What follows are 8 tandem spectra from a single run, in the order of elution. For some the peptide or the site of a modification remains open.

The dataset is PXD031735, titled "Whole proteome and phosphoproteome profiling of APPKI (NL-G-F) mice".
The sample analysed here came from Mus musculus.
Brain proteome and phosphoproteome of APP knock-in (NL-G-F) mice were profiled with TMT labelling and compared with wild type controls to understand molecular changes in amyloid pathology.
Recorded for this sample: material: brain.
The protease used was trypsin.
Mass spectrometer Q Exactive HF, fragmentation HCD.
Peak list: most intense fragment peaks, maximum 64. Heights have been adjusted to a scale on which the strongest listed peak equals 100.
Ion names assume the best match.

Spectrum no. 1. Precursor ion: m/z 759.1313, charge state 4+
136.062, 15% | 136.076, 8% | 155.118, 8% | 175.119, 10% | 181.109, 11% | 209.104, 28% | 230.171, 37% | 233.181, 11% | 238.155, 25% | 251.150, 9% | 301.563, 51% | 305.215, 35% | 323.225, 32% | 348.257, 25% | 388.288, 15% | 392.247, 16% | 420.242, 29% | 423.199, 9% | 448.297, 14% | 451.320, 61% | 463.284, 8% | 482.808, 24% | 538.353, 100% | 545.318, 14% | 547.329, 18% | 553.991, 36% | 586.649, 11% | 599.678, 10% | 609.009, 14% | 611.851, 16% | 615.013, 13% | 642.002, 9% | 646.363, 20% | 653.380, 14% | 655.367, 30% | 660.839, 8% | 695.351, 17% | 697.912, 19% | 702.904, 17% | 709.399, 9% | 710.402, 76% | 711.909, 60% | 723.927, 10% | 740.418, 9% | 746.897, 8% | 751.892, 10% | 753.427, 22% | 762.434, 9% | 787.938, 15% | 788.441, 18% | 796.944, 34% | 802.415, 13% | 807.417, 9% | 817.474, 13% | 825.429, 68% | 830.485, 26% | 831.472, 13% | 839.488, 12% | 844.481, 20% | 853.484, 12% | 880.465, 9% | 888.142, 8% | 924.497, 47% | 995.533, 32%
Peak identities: y1 +K[+304.2071] (451.320), y2 +S (538.353), y3 +D (653.380), y4 +G (710.402), y5 +D (825.429), y6 +V (924.497), y7 +A (995.533), b1 +[+304.2071]-S (392.247), b2 +A (463.284), b3++ +K[+304.2071] (448.297), b6++ +S[+79.9663]EE (660.839), y5-H2O (807.417), b4-H3PO4++ (482.808), b5-H3PO4++ (547.329), b6-H3PO4++ (611.851), b7-H3PO4++ (695.351), b8-H3PO4++ (751.892), b9-H3PO4++ (802.415), int(HAVD) (423.199), whole tag (305.215)
Likeliest peptide: [+304.2071]-SAK[+304.2071]S[+79.9663]EES[+79.9663]LTSLHAVDGDSK[+304.2071], 45%; [+304.2071]-SAK[+304.2071]S[+79.9663]EESLTS[+79.9663]LHAVDGDSK[+304.2071], 40%; [+304.2071]-SAK[+304.2071]S[+79.9663]EESLT[+79.9663]SLHAVDGDSK[+304.2071], 15%
These differ only in where the modification sits.

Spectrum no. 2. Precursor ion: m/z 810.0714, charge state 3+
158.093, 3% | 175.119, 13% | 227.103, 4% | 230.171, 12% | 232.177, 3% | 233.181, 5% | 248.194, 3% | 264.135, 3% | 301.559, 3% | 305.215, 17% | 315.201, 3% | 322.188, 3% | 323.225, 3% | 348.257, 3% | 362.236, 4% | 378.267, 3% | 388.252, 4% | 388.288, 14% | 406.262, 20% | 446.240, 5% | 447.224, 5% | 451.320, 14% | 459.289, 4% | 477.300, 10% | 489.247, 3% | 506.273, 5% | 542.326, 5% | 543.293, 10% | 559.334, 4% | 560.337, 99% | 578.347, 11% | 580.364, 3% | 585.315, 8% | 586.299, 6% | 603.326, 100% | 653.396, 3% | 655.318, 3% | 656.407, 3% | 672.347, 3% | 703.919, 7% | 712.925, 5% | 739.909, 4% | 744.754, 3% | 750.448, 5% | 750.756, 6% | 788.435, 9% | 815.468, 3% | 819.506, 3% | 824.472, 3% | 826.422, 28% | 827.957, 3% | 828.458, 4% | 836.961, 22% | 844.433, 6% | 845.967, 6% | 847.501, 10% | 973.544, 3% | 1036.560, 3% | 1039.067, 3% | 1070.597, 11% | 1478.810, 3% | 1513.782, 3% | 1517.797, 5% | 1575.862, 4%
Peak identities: y1 +R (175.119), y2 +F (322.188), y4 +PS (506.273), y5 +P (603.326), b1 +[+304.2071]-T (406.262), b2 +A (477.300), y1-NH3 (158.093), y4-NH3 (489.247), y5-H2O (585.315), y5-NH3 (586.299), y6-H3PO4 (672.347), y8-H3PO4 (826.422), y11-H3PO4 (1478.810), y11-H3PO4++ (739.909), y12-H3PO4 (1575.862), y12-H3PO4++ (788.435), y13-H3PO4++ (836.961), b2-H2O (459.289), b3-H3PO4 (560.337), b8-H3PO4++ (703.919), a1 (378.267), int(GYK[+304.2071]) (653.396), int(PGYK[+304.2071]) (750.448), int(PPGYK[+304.2071]) (847.501), whole tag (305.215)
Likeliest peptide: [+304.2071]-TAT[+79.9663]PPGYK[+304.2071]PGS[+79.9663]PPSFR, 99%
Monoisotopic mass: 2427.1886 Da; Precursor error: +1.5 ppm

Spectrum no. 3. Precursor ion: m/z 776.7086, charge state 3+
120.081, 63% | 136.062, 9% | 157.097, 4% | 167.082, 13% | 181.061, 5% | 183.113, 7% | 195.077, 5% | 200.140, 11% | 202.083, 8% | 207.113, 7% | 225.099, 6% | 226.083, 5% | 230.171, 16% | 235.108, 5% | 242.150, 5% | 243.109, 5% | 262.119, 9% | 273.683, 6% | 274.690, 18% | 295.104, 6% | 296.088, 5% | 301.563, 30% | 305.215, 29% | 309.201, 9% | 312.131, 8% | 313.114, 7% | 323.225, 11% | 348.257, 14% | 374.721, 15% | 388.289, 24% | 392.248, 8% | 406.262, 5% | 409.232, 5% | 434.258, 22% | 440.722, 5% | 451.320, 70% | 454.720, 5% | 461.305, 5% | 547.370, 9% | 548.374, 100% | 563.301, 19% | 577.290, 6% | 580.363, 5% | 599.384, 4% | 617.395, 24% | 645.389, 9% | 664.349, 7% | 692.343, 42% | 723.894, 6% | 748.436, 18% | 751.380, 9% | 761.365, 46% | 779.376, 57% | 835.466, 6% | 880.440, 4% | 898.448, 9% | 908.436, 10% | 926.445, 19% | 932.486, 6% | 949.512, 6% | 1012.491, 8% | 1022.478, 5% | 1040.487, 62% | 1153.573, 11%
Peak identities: y1 +K[+304.2071] (451.320), y2 +P (548.374), y2++ (274.690), b1 +[+304.2071]-E (434.258), b2 +E (563.301), b3 +E (692.343), b4 +S (779.376), b5 +F (926.445), b6 +N (1040.487), b7 +I (1153.573), y3-H3PO4 (617.395), y3-H3PO4++ (309.201), y4-H3PO4 (748.436), y4-H3PO4++ (374.721), y5-H3PO4 (835.466), y6-H3PO4 (949.512), b4-H2O (761.365), b5-H2O (908.436), b6-H2O (1022.478), a1 (406.262), a3 (664.349), a4 (751.380), a5 (898.448), a6 (1012.491), int(NS) (202.083), int(SF-CO) (207.113), int(SF) (235.108), int(IQ) (242.150), int(QN) (243.109), int(FN) (262.119), Imm-F (120.081), whole tag (305.215)
Likeliest peptide: [+304.2071]-EEESFNIQNSMS[+79.9663]PK[+304.2071], 99%
Monoisotopic mass: 2327.1002 Da; Precursor error: +1.6 ppm; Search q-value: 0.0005

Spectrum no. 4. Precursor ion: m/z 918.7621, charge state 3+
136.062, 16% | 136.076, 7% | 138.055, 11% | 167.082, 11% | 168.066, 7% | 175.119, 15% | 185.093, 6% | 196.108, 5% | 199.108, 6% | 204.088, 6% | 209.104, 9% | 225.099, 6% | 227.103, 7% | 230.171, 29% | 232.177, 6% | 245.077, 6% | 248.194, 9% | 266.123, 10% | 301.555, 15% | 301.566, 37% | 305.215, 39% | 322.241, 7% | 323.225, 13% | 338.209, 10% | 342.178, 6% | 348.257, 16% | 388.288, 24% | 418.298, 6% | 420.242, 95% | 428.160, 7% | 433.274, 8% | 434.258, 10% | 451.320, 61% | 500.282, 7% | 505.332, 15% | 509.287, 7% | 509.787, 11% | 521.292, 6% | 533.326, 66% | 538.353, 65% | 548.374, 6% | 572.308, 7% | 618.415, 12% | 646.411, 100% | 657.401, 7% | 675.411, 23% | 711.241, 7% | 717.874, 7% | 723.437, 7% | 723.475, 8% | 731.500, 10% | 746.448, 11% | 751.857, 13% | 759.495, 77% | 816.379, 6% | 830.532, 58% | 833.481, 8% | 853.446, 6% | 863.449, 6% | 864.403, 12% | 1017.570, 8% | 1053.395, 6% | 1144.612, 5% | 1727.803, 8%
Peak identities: y1 +K[+304.2071] (451.320), y2 +S (538.353), y3 +H (675.411), y3++ (338.209), y4 +A (746.448), y5 +S (833.481), y7 +PS (1017.570), y7++ (509.287), b1 +[+304.2071]-D (420.242), b2 +I (533.326), b3 +I (646.411), b4 +L (759.495), b5 +A (830.532), y3-H2O (657.401), y7-H2O++ (500.282), y9-H3PO4++ (572.308), a2 (505.332), a3 (618.415), a4 (731.500), int(PS-H2O) (167.082), int(PS) (185.093), int(PE-CO) (199.108), int(AH) (209.104), int(HS) (225.099), int(PE) (227.103), whole tag (305.215)
Likeliest peptide: [+304.2071]-DIILAPES[+79.9663]C[+58.0055]EGS[+79.9663]PSSAHSK[+304.2071], 90%

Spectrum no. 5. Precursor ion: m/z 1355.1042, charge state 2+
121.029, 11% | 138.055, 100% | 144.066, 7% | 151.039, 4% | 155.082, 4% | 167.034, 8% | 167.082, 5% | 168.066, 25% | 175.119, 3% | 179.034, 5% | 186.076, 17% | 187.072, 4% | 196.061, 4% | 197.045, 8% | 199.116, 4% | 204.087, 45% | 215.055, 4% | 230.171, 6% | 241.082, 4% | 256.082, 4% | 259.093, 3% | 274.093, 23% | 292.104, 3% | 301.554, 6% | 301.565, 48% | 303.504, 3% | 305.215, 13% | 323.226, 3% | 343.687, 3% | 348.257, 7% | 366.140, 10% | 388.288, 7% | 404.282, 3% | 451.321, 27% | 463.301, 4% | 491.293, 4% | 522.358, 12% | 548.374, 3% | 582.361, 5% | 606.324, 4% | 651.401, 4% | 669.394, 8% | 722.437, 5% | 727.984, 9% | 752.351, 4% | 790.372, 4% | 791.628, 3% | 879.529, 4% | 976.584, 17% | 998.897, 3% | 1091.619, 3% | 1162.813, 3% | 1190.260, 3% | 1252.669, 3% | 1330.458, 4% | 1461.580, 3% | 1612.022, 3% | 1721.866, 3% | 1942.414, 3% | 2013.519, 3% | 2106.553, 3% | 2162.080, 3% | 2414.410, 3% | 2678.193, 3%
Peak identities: y1 +K[+304.2071] (451.321), y2 +M (582.361), y3 +S (669.394), y5 +PI (879.529), y6 +P (976.584), y7 +D (1091.619), b1 +[+304.2071]-W (491.293), b2 +D (606.324), b4-H3PO4 (790.372), a1 (463.301), whole tag (305.215)
Likeliest peptide: [+304.2071]-WDS[+79.9663]DNDEENEDPPISMK[+304.2071], 90%
Monoisotopic mass: 2708.1810 Da; Precursor error: +4.7 ppm; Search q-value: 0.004

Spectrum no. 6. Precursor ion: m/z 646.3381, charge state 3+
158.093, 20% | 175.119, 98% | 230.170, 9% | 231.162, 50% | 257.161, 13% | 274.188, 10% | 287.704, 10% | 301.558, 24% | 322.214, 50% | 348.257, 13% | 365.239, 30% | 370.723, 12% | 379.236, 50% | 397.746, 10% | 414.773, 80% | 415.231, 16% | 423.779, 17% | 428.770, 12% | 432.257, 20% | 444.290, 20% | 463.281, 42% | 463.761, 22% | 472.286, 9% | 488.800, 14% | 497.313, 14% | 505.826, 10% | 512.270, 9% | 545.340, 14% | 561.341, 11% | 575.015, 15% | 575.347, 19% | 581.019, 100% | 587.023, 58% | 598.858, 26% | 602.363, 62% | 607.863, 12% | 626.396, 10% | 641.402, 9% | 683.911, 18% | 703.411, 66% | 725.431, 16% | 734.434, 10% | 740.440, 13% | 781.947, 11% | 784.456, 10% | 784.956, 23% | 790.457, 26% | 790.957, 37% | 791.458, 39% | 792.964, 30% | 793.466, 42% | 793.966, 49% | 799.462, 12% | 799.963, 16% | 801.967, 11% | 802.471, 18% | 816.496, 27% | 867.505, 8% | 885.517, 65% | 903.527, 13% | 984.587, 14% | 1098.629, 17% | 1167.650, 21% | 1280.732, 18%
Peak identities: y1 +R (175.119), y2 +V (274.188), y4 +GT (432.257), y5 +L (545.340), y6 +G (602.363), y7 +T (703.411), y8 +L (816.496), b1++ +[+304.2071]-R (231.162), b2++ +L (287.704), y1-NH3 (158.093), y2-NH3 (257.161), y4-NH3 (415.231), y8-NH3 (799.462), y9-H3PO4 (885.517), y10-H3PO4 (984.587), y11-H3PO4 (1098.629), b3-H3PO4++ (322.214), b4-H3PO4++ (379.236), b5-H3PO4++ (428.770), b6-H3PO4++ (512.270)
Likeliest peptide: [+304.2071]-RLS[+79.9663]NVS[+79.9663]LTGLGTVR, 99%
Monoisotopic mass: 1935.9869 Da; Precursor error: +2.9 ppm; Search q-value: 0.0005

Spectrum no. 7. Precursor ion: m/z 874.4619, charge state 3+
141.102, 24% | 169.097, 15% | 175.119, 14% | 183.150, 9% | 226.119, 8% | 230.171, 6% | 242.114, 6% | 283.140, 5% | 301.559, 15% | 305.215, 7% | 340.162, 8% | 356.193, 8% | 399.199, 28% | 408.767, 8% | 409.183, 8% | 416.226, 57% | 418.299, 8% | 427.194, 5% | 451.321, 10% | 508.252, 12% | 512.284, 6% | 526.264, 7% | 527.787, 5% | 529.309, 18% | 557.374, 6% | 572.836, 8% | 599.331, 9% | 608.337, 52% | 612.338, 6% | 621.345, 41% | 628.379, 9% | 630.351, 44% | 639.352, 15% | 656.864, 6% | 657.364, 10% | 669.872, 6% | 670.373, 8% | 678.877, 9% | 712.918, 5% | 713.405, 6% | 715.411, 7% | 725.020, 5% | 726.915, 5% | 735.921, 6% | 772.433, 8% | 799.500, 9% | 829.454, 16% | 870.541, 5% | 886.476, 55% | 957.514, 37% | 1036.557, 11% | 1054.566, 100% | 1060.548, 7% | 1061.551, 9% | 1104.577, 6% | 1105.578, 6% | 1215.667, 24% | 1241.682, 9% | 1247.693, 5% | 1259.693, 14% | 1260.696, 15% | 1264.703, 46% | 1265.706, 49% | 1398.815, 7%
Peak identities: y1 +R (175.119), y4 +PGS (416.226), y5 +L (529.309), y6 +V (628.379), y7 +S (715.411), y8 +G (772.433), y9 +G (829.454), y10 +G (886.476), y11 +A (957.514), y14 +PLP (1264.703), b1 +[+304.2071]-L (418.299), b4++ +RLE (408.767), b6 +AS[+79.9663] (1054.566), b6++ (527.787), y4-NH3 (399.199), y5-NH3 (512.284), b2-NH3 (557.374), b4-NH3 (799.500), b5-NH3 (870.541), b6-H2O (1036.557), b8-H3PO4++ (572.836), b9-H3PO4 (1259.693), b9-H3PO4++ (630.351), b10-H3PO4++ (678.877), int(PA-CO) (141.102), int(PA) (169.097), int(PAG) (226.119), int(PGS) (242.114), int(PAGG) (283.140), int(PAGGG) (340.162), int(PAGGGS) (427.194), whole tag (305.215), b9-H3PO4 13C (1260.696), y14 13C (1265.706)
Likeliest peptide: [+304.2071]-LRLEAS[+79.9663]TSDPLPAGGGSVLPGSR, 45%; [+304.2071]-LRLEASTS[+79.9663]DPLPAGGGSVLPGSR, 35%; [+304.2071]-LRLEAST[+79.9663]SDPLPAGGGSVLPGSR, 20%
These differ only in where the modification sits.

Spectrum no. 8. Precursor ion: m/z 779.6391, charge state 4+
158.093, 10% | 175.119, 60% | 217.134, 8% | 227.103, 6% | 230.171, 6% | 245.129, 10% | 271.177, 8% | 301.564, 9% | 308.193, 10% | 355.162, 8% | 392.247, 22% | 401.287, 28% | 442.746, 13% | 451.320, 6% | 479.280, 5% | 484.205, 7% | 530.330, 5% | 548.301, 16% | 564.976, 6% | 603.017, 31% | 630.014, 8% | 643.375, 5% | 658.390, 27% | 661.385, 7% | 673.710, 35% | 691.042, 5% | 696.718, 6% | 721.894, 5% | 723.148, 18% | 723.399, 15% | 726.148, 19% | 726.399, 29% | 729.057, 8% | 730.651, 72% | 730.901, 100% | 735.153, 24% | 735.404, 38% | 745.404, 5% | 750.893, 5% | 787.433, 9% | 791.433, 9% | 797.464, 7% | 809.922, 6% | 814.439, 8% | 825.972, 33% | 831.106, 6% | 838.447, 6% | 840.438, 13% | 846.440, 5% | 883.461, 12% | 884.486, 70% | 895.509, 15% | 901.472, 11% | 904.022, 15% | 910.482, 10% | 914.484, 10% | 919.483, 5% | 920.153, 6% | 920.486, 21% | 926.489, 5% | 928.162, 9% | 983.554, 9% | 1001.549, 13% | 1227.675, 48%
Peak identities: y1 +R (175.119), y3 +LL (401.287), y4 +E (530.330), y5 +Q (658.390), y6 +E (787.433), y7 +P (884.486), y7++ (442.746), y8 +V (983.554), y10 +PF (1227.675), y13++ +PLR (797.464), y14++ +G (825.972), y15++ +R (904.022), y15+++ (603.017), y17+++ +PD (673.710), b1 +[+304.2071]-S (392.247), b2 +S (479.280), y1-NH3 (158.093), y2-NH3 (271.177), y15-NH3++ (895.509), y17-NH3++ (1001.549), b3-H3PO4 (548.301), b4-H3PO4 (661.385), int(PF-CO) (217.134), int(PE) (227.103), int(PF) (245.129), int(PEQ) (355.162), int(PEQE) (484.205)
Likeliest peptide: [+304.2071]-SSS[+79.9663]LGNS[+79.9663]PDRGPLRPFVPEQELLR, 95%
Monoisotopic mass: 3114.5225 Da; Precursor error: +1.5 ppm; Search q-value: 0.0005